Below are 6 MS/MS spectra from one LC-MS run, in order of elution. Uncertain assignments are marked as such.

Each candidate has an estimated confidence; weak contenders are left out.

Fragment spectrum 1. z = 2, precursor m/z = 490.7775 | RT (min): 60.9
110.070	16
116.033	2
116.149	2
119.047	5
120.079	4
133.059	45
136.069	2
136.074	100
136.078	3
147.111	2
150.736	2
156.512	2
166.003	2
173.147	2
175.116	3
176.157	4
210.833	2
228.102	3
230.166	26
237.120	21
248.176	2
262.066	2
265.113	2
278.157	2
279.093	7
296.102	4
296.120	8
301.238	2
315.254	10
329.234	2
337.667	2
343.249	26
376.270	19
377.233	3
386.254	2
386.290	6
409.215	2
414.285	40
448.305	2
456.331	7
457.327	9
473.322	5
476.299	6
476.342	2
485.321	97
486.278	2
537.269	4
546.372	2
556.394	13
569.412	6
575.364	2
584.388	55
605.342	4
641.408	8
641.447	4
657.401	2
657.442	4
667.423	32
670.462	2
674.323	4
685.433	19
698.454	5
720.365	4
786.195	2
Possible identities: {"(+229.16)-LAAVTYN": "98%"}
Protein: Septin-7 (Septin7, O55131)
Peak identities: y1-NH3 (116.033), y1 (133.059), Imm-Y (136.074), whole tag (230.166), TY-CO internal (237.120), TY internal (265.113), y2-NH3 (279.093), y2 (296.120), a1 (315.254), b1 (343.249), a2 (386.290), b2 (414.285), a3 (457.327), b3 (485.321), a4 (556.394), b4 (584.388), a5 (657.442), b5-H2O (667.423), b5 (685.433)

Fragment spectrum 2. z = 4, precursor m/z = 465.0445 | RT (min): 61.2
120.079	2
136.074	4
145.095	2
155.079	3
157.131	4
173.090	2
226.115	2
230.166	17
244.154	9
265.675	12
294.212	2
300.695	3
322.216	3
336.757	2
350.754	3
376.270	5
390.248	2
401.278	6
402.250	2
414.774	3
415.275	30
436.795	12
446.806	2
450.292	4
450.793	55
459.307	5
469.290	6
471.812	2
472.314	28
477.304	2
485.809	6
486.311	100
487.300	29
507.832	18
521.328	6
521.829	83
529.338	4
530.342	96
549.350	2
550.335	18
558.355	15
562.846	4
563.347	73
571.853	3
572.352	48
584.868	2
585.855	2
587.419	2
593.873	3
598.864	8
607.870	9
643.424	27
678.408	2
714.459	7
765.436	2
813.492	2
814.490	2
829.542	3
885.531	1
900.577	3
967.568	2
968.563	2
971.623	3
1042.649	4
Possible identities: {"(+229.16)-K(+229.16)LEAAATALAT(-18.01)K(+229.16)": "90%"}
Protein: Large ribosomal subunit protein uL4 (Rpl4, Q9D8E6)
Peak identities: AT-CO internal (145.095), AT(-18.01) internal (155.079), AT internal (173.090), whole tag (230.166), y3²⁺ (265.675), b1²⁺ (294.212), y4²⁺ (322.216), b2²⁺ (350.754), y1 (376.270), b3²⁺ (415.275), b4²⁺ (450.793), y2 (459.307), b5-H2O²⁺ (477.304), b5²⁺ (486.311), b6²⁺ (521.829), y3 (530.342), b7-H2O²⁺ (563.347), b7²⁺ (572.352), b1 (587.419), b8-H2O²⁺ (598.864), b8²⁺ (607.870), y4 (643.424), y5 (714.459), b3 (829.542), b4 (900.577), b6 (1042.649)

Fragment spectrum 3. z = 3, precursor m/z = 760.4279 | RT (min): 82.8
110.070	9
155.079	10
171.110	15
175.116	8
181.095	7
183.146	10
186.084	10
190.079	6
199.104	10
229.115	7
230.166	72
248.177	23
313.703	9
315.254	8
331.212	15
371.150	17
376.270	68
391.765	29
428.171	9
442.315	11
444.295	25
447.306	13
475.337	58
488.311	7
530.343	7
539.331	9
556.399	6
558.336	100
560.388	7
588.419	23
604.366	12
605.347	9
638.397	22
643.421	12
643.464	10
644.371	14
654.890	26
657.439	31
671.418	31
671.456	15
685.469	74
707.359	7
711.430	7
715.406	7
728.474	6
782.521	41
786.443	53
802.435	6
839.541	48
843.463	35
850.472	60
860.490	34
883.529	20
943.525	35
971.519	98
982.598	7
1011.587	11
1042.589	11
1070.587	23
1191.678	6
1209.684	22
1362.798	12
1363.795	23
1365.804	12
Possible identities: {"(+229.16)-TLNIN(+0.98)GQVPTGDGPPLVK(+229.16)": "99%"}
Protein: Protein 4.1 (Epb41, P48193)
Peak identities: GP internal (155.079), PT-CO internal (171.110), PT-H2O internal (181.095), GQ internal (186.084), PT internal (199.104), IN(+0.98) internal (229.115), whole tag (230.166), b1 (331.212), PTGD internal (371.150), y1 (376.270), y5²⁺ (391.765), PTGDG internal (428.171), b2 (444.295), y2 (475.337), a3 (530.343), b3 (558.336), y3 (588.419), y10²⁺ (605.347), a4 (643.421), b4 (671.418), y4 (685.469), y5 (782.521), b5 (786.443), y6 (839.541), b6 (843.463), a7 (943.525), b7 (971.519), y8 (1011.587), a8 (1042.589), b8 (1070.587), y10-H2O (1191.678), y10 (1209.684)

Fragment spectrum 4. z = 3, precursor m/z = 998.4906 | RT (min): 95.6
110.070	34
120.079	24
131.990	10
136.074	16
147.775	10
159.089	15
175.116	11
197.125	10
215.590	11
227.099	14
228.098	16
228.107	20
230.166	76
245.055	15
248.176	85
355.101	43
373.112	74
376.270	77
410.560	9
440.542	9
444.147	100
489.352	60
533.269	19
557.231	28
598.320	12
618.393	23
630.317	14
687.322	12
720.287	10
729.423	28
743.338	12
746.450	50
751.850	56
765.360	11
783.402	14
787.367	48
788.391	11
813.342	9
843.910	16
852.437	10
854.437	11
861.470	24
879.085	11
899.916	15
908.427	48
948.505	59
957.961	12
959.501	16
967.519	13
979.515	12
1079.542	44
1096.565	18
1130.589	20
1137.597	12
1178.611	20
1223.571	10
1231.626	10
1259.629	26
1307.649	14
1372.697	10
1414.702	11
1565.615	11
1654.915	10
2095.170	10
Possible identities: {"(+229.16)-C(+57.02)TQ(-17.03)ALYHSSIEALEVMSDQELK(+229.16)": "35%", "none of these": "65%"}
Peak identities: Imm-H (110.070), Imm-Y (136.074), whole tag (230.166), y1 (376.270), y2 (489.352), y3 (618.393), b10²⁺ (687.322), y4-NH3 (729.423), b11-NH3²⁺ (743.338), y4 (746.450), b11²⁺ (751.850), b12²⁺ (787.367), b13²⁺ (843.910), y5 (861.470), b14-NH3²⁺ (899.916), b14²⁺ (908.427), y6 (948.505), b15²⁺ (957.961), y7 (1079.542), y8 (1178.611), y9 (1307.649)

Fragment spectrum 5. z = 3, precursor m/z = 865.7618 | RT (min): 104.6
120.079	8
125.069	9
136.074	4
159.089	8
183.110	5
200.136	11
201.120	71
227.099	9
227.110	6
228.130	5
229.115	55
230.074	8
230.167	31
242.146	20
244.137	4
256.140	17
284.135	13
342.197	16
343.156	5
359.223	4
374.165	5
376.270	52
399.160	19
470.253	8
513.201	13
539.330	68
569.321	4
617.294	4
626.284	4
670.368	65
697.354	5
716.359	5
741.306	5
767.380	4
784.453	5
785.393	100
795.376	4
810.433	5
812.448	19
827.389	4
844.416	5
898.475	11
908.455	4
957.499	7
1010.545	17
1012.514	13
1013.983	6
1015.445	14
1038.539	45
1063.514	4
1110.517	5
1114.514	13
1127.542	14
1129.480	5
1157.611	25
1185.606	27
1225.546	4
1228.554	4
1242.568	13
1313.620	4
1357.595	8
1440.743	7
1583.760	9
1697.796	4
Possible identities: {"DLLQVSRPEFPWDNIDMYK(+229.16)": "99%"}
Protein: Proenkephalin-A (Penk, P22005)
Peak identities: Imm-F (120.079), Imm-Y (136.074), Imm-W (159.089), QV-CO internal (200.136), a2 (201.120), PE internal (227.099), QV internal (228.130), b2 (229.115), DN internal (230.074), whole tag (230.167), LQ internal (242.146), SR internal (244.137), PW-CO internal (256.140), PW internal (284.135), b3 (342.197), DNI internal (343.156), PEF internal (374.165), y1 (376.270), PWD internal (399.160), b4 (470.253), PWDN internal (513.201), y2 (539.330), b5 (569.321), PWDNI internal (626.284), y3 (670.368), PWDNID internal (741.306), y4-H2O (767.380), a7 (784.453), y4 (785.393), b7 (812.448), y5 (898.475), a9 (1010.545), y6 (1012.514), y14²⁺ (1013.983), b9 (1038.539), y15²⁺ (1063.514), b18²⁺ (1110.517), y7 (1127.542), a10 (1157.611), b10 (1185.606), y8 (1313.620), b13 (1583.760), b14 (1697.796)

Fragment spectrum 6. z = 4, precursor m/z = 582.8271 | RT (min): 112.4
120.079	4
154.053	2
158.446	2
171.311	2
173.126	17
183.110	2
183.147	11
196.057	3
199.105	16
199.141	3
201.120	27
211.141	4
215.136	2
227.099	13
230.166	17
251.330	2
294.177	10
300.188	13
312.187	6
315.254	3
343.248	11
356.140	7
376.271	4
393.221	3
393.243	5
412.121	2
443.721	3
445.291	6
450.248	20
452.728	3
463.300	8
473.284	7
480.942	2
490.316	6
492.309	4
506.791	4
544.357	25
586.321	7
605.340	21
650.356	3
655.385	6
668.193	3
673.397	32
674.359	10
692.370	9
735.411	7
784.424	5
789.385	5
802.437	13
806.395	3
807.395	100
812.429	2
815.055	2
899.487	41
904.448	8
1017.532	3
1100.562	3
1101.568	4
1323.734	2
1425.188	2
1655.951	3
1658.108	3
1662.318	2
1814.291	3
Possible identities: {"(+229.16)-LFDSDPITVVLPEEVS(-18.01)K(+229.16)": "80%", "none of these": "20%"}
Peak identities: Imm-F (120.079), TV-CO internal (173.126), TV-H2O internal (183.110), PI-CO internal (183.147), PE-CO internal (199.105), VV internal (199.141), TV internal (201.120), PI internal (211.141), IT internal (215.136), PE internal (227.099), whole tag (230.166), PIT-H2O internal (294.177), TVV internal (300.188), PIT internal (312.187), a1 (315.254), b1 (343.248), PEE internal (356.140), y1 (376.271), y2 (445.291), y6²⁺ (450.248), b2 (490.316), y7²⁺ (506.791), y3 (544.357), b3 (605.340), y4-H2O (655.385), y4 (673.397), b4-H2O (674.359), b4 (692.370), y5-H2O (784.424), b5-H2O (789.385), y5 (802.437), b5 (807.395), y6 (899.487), b6 (904.448), b7 (1017.532), b8-H2O (1100.562), b8-H2O iso1 (1101.568)

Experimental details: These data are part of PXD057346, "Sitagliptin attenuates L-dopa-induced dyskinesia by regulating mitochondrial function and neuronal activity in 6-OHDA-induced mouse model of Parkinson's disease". In terms of species, the sample is from Mus musculus. The study tests whether sitagliptin, an antidiabetic drug, reduces L-dopa-induced dyskinesia in a mouse model of Parkinson's disease made by unilateral 6-OHDA lesion. Lesioned mice received L-dopa with vehicle or with sitagliptin for 11 days, and striatal proteomes were compared by TMT 11-plex labelling with high-pH fractionation. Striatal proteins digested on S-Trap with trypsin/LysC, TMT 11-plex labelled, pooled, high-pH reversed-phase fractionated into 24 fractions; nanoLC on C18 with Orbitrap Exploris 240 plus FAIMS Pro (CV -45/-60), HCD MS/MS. Recorded for this sample: run type: fraction series; material: striatum; mixed conditions: vehicle + L-dopa and sitagliptin + L-dopa; fraction: fraction 01. Proteins were proteolysed with trypsin. Instrument: Orbitrap Exploris 240; fragmentation: HCD.